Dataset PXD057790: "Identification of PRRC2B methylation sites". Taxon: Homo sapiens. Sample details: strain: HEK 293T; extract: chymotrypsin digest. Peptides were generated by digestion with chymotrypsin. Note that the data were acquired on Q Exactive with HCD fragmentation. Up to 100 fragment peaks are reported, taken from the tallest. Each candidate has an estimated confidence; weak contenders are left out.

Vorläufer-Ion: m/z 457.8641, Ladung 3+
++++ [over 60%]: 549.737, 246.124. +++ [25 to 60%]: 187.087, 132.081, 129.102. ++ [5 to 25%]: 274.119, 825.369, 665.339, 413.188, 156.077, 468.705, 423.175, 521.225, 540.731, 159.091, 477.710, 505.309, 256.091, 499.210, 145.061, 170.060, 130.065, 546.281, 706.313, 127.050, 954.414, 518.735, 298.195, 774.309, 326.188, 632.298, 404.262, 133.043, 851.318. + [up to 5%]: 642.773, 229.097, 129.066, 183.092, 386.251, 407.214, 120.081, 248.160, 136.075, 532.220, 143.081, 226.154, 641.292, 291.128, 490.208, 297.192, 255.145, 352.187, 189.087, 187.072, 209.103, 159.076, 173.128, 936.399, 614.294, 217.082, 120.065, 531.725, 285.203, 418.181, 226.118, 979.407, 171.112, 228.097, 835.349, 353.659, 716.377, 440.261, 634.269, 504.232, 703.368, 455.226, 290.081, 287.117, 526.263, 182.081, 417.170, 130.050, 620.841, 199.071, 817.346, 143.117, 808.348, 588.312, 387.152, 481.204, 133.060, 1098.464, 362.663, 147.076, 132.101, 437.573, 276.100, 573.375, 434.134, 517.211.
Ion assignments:
ion	m/z
y1	120.065
int GS-H2O	127.050
immonium C(cam)	133.043
int GS	145.061
immonium W	159.091
int SE-CO	189.087
int SE-H2O	199.071
int SE	217.082
a2	246.124
y2	248.160
b2	274.119
int RK	285.203
int EC(cam)	290.081
y3-H2O	386.251
y3	404.262
y6^2+	413.188
int GSEC(cam)	434.134
y7-H2O^2+	468.705
y7^2+	477.710
y4	505.309
y8^2+	521.225
y9-H2O^2+	540.731
int C(cam)TRK	546.281
y9^2+	549.737
y10^2+	642.773
y5	665.339
y6-NH3	808.348
y6	825.369
y7-H2O	936.399
y7	954.414
y9	1098.464
Match: SWGSEC(cam)C(cam)TRKT
Confidence in the match: near certain, 99%
Alternative assignments: none found
Formula: C54H86N18O20S2 | Monoisotopic mass: 1370.5707 Da | Explained intensity: 54% | Bonds covered: 10 of 10 | Protein match: Small ribosomal subunit protein eS8 (RPS8, P62241) | Residues: 66-76 | Specificity: one end was not made by the enzyme